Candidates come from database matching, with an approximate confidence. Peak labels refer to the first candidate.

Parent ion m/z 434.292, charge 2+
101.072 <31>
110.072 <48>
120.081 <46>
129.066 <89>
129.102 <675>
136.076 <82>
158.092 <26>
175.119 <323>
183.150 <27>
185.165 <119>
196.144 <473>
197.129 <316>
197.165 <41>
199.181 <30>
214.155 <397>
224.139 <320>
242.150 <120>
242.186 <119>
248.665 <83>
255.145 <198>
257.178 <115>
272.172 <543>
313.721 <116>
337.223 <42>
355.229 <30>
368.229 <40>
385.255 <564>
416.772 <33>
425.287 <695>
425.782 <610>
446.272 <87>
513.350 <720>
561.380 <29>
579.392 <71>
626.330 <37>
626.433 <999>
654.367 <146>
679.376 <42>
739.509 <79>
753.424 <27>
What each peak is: 175.119 [y1], 272.172 [y2], 385.255 [y3], 513.350 [y4], 257.178 [y4^2], 626.433 [y5], 313.721 [y5^2], 242.150 [b2], 158.092 [y1-NH3], 255.145 [y2-NH3], 368.229 [y3-NH3], 248.665 [y4-NH3^2], 224.139 [b2-H2O], 337.223 [b3-H2O], 579.392 [b5-NH3], 101.072 [a1], 214.155 [a2], 425.287 [precursor-H2O^2], 425.782 [precursor-NH3^2], 242.186 [internal LK]
Leading candidate: QLLKLPR
Probability: 99%
Formula: C40H74N12O9
Intensity explained: 71%
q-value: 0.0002
Species: Homo sapiens
Measured neutral mass: 866.569 Da

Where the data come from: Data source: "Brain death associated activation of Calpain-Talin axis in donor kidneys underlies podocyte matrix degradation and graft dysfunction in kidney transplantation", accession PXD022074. The material is from Homo sapiens. Experimental condition: run type: fraction series; material: kidney cortex biopsy, pooled; fraction: gel slice 07. Peptides were generated by digestion with trypsin. Analysis was carried out on Q Exactive HF.